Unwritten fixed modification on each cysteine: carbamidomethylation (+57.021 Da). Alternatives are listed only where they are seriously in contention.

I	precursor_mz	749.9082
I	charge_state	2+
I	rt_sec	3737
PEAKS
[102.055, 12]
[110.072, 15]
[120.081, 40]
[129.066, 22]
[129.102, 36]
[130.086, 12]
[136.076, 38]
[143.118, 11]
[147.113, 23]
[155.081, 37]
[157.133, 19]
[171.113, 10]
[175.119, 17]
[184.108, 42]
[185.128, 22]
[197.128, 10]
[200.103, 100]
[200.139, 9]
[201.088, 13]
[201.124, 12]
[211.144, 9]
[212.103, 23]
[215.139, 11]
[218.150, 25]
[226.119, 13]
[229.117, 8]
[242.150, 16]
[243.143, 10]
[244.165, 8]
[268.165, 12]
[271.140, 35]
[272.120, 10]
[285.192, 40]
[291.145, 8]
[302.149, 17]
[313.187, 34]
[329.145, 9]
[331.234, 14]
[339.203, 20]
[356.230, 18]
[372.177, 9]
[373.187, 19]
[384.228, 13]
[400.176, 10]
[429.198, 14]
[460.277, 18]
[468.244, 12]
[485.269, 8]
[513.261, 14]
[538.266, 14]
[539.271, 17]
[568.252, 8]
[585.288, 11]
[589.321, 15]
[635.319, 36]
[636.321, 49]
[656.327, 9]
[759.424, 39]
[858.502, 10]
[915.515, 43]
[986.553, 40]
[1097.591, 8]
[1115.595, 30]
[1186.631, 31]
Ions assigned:
102.055	imm. E
129.066	b2
129.102	y1-H2O
130.086	y1-NH3
147.113	y1
200.103	b3
200.139	y2-H2O
201.124	y2-NH3
218.150	y2
242.150	internal GAL
285.192	a4
313.187	b4
329.145	internal AEAG
331.234	y3
356.230	a5
372.177	internal LEE
384.228	b5
429.198	internal GLEE
460.277	y4
485.269	y10-NH3(2+)
589.321	y5
759.424	y7
915.515	y9
986.553	y10
1097.591	y11-H2O
1115.595	y11
1186.631	y12
Peptide matches:
1) AGALAEAGVGLEEIAK 99%
Modified residues: none; Elemental formula: C65H111N17O23; Calculated mass: 1497.8039 Da; Error: -1.4 ppm; Share of listed intensity explained: 49%; Bonds covered: 12 of 15; Protein: Triokinase/FMN cyclase (TKFC, Q3LXA3); Location: 164-179; Protein's organism: Homo sapiens; Neutral mass: 1497.802 Da; Order taken from the database: A1-G2, G8-V9, G10-L11

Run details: Species of origin: Homo sapiens. Sample conditions: material: liver tissue; method: LC-MS/MS, Q Exactive HF. Precursor fragmentation: HCD.